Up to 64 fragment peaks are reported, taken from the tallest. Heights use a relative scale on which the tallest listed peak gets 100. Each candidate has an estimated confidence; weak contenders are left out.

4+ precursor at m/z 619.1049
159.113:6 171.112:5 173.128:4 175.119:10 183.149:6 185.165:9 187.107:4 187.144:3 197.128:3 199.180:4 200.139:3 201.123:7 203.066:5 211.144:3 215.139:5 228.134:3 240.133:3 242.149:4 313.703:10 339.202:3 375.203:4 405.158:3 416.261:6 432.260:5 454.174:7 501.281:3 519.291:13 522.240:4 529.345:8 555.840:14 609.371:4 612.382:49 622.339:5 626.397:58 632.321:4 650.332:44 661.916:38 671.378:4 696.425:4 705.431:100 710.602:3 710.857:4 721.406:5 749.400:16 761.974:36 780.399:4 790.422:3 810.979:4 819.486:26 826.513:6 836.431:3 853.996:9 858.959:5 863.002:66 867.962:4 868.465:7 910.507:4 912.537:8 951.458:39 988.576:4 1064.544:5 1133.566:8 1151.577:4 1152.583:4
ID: KVGFSMVSDLSVLQRSLPLQLR
Confidence: high, 99%
Alternatives: nothing close
Modified residues: none
Calculated mass: 2472.3886 Da
Error: +0.7 ppm
Bond coverage: 16 of 21
Protein match: Exonuclease mut-7 homolog (Nbr, Q9VIF1)
Residues whose order the peaks leave open: K1-F4, Q14-R15, Q20-L21
What each peak is: y1 +R (175.119), y3 +QL (416.261), y4 +L (529.345), y5 +P (626.397), y5^2 (313.703), y7 +SL (826.513), y9^2 +QR (555.840), y10^2 +L (612.382), y11^2 +V (661.916), y12^2 +S (705.431), y13^2 +L (761.974), y14^2 +D (819.486), y15^2 +S (863.002), y16^2 +V (912.537), b4 (432.260), b5 +S (519.291), b6 +M (650.332), b7 +V (749.400), b7^2 (375.203), b8 +S (836.431), b9 +D (951.458), b10 +L (1064.544), b11 +S (1151.577), b16^2 (867.962), y5-NH3 (609.371), y12-H2O^2 (696.425), y14-NH3^2 (810.979), y15-H2O^2 (853.996), b2-NH3 (211.144), b5-H2O (501.281), b6-H2O (632.321), b11-H2O (1133.566), b16-H2O^2 (858.959), a6 (622.339), a7 (721.406), VS-CO internal (159.113), LS-CO internal (173.128), VS internal (187.107), LS internal (201.123), SD internal (203.066), LQ internal (242.149), PLQ internal (339.202), b16^2 13C (868.465), b11 13C (1152.583)

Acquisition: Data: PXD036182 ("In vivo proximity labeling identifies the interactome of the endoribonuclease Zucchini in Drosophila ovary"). Origin (species): Drosophila melanogaster. Protease used: trypsin. Fragmentation by HCD; spectra measured on Orbitrap Eclipse.